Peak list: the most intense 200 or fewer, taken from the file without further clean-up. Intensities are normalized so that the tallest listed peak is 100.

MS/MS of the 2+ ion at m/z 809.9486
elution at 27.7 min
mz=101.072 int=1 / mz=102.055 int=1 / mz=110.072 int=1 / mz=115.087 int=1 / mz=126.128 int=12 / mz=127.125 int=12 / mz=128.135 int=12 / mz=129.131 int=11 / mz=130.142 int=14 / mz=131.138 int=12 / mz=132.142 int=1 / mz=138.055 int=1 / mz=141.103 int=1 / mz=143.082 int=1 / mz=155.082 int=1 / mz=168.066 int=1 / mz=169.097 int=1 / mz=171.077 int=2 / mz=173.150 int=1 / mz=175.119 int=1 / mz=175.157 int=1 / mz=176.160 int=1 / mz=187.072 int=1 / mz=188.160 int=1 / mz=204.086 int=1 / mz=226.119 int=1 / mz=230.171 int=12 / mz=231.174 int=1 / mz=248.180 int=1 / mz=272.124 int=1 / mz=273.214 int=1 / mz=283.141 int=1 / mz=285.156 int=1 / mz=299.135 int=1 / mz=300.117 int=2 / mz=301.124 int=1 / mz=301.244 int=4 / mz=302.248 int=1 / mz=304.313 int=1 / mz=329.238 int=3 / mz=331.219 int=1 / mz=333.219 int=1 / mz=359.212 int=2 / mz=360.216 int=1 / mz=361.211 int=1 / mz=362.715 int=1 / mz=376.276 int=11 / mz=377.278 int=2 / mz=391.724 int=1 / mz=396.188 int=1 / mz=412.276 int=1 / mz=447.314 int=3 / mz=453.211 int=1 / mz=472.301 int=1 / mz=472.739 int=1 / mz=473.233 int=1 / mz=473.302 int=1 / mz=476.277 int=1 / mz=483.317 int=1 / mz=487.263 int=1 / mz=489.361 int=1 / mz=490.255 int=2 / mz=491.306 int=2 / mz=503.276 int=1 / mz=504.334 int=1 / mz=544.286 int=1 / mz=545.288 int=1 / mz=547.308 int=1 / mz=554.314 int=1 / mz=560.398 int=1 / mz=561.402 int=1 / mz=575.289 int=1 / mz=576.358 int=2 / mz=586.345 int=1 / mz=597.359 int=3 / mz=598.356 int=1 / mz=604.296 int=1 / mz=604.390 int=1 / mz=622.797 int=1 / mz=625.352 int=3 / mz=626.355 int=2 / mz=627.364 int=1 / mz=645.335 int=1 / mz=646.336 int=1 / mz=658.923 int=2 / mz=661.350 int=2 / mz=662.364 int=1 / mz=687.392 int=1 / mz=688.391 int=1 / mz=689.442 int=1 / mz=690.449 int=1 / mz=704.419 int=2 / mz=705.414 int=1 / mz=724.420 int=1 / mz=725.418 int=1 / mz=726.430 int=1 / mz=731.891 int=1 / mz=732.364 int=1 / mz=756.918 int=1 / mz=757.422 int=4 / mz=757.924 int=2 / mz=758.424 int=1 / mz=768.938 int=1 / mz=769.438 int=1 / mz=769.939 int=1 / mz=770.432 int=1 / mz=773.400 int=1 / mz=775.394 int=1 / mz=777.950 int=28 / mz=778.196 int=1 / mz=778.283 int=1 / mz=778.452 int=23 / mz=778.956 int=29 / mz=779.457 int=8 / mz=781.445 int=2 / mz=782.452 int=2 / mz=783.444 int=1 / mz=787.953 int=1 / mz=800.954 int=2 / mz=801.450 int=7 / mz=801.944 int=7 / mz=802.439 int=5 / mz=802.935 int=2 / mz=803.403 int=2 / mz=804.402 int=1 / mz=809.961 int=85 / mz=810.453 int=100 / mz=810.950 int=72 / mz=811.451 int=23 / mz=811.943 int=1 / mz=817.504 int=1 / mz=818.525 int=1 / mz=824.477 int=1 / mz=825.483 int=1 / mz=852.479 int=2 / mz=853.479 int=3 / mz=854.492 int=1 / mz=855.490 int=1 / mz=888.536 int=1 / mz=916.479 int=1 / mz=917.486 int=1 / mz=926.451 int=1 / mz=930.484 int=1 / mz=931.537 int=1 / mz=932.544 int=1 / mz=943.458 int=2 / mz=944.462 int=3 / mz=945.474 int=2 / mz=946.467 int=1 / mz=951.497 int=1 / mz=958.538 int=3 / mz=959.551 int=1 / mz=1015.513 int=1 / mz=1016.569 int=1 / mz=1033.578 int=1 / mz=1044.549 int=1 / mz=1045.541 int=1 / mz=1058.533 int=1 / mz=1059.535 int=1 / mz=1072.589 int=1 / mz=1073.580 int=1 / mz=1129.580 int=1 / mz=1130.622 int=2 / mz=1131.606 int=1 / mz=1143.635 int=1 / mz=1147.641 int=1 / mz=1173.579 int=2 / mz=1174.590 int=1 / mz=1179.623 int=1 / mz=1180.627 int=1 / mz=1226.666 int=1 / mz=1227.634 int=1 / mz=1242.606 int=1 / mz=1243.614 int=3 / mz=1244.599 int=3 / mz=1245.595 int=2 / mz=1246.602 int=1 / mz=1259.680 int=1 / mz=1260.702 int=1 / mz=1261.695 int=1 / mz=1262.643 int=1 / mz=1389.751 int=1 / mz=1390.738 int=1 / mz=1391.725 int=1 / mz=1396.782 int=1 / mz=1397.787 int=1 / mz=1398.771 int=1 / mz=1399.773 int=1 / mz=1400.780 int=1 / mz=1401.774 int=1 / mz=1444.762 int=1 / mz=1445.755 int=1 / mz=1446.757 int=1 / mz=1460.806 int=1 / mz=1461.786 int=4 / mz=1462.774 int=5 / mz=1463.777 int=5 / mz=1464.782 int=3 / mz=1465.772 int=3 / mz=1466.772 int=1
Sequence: (+229.16)-VM(+15.99)ANPEQIDK(+229.16)
Certainty: 0.90
Modifications: a TMT 6/10/11-plex tag on the N-terminus, oxidation on M2 and a TMT 6/10/11-plex tag on K10; Chemical formula: C64[13C]8H121N15[15N]2O22S; Bonds covered: 7 of 9; Neutral mass: 1617.883 Da; Order not fixed by the main ion series: P5-Q7
Assignments: 376.276 -> y1, 491.306 -> y2, 604.390 -> y3, 958.538 -> y6, 1072.589 -> y7, 1143.635 -> y8, 329.238 -> b1, 476.277 -> b2, 547.308 -> b3, 661.350 -> b4, 1015.513 -> b7, 1243.614 -> b9, 1226.666 -> y9-CH4SO, 412.276 -> b2-CH4SO, 483.317 -> b3-CH4SO, 597.359 -> b4-CH4SO, 1179.623 -> b9-CH4SO, 301.244 -> a1, 777.950 -> precursor-CH4SO++, 800.954 -> precursor-H2O++, 801.450 -> precursor-NH3++, 101.072 -> Imm-Q, 102.055 -> Imm-E, 230.171 -> cleaved tag, 126.128 -> reporter, 127.125 -> reporter, 128.135 -> reporter, 129.131 -> reporter, 130.142 -> reporter, 131.138 -> reporter, 132.142 -> reporter 13C, 231.174 -> cleaved tag 13C, 302.248 -> a1 13C, 377.278 -> y1 13C, 598.356 -> b4-CH4SO 13C, 778.452 -> precursor-CH4SO++ 13C, 778.956 -> precursor-CH4SO++ 13C2, 779.457 -> precursor-CH4SO++ 13C3, 1180.627 -> b9-CH4SO 13C
Looks chimeric with: (+229.16)-EINTNQEALK(+229.16) [z=2] - 472.301 -> b2, 489.361 -> y2, 560.398 -> y3, 586.345 -> b3, 687.392 -> b4, 689.442 -> y4, 817.504 -> y5, 931.537 -> y6, 1058.533 -> b7

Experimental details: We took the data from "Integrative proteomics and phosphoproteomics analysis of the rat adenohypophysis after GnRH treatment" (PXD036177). The sample was sourced from Rattus norvegicus. Conditions of this sample: material: adenohypophysis; multiplexed conditions: negative control and GnRH (gonadorelin) treated. Proteins were proteolysed with trypsin. How were the spectra acquired? On Q Exactive HF, using HCD.